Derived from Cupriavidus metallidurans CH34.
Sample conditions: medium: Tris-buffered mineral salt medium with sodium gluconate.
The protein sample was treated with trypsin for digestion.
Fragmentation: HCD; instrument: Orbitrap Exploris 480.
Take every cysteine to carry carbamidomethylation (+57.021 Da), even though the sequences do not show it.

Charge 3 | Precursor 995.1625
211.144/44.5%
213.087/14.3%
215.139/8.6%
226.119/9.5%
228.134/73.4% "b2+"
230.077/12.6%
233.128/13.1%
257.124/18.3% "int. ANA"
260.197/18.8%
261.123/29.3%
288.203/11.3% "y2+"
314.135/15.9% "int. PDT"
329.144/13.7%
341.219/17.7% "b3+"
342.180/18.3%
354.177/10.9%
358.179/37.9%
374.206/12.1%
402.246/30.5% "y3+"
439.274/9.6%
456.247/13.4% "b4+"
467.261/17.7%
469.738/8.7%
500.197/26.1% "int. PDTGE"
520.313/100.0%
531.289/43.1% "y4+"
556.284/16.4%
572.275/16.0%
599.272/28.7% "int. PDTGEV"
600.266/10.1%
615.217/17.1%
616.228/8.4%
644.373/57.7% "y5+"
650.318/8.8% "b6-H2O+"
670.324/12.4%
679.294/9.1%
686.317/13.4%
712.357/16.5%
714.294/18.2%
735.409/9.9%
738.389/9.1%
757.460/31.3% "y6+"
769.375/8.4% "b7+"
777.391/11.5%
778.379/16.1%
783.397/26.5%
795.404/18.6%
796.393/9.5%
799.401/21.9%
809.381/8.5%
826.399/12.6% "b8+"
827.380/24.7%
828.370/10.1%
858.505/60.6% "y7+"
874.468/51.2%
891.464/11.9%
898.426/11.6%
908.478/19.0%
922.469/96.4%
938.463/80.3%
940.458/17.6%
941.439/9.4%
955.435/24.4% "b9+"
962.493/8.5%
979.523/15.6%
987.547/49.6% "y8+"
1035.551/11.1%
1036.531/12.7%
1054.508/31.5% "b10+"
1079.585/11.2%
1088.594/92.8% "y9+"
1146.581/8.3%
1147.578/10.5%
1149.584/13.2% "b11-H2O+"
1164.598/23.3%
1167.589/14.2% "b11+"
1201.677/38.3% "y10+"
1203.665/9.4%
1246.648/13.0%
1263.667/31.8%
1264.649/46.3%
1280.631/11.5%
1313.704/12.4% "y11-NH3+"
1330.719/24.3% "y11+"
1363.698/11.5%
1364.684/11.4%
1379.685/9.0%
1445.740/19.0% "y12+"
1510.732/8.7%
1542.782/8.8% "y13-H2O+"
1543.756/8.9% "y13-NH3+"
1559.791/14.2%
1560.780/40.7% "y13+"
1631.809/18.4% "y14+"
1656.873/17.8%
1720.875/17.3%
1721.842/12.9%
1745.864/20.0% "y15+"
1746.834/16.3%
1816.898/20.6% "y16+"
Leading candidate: NIIDPDTGEVIANAN[Deamidated]DELTETLLENLR (very likely)
PTMs: deamidation on N15; Calculated mass: 2982.4670 Da; Mass error: -0.4 ppm; Bond coverage: 22 of 26; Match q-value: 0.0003; Species: Cupriavidus metallidurans; Measured neutral mass: 2982.466 Da; Order not shown by the fragments: N1-I2, P5-T7, L26-R27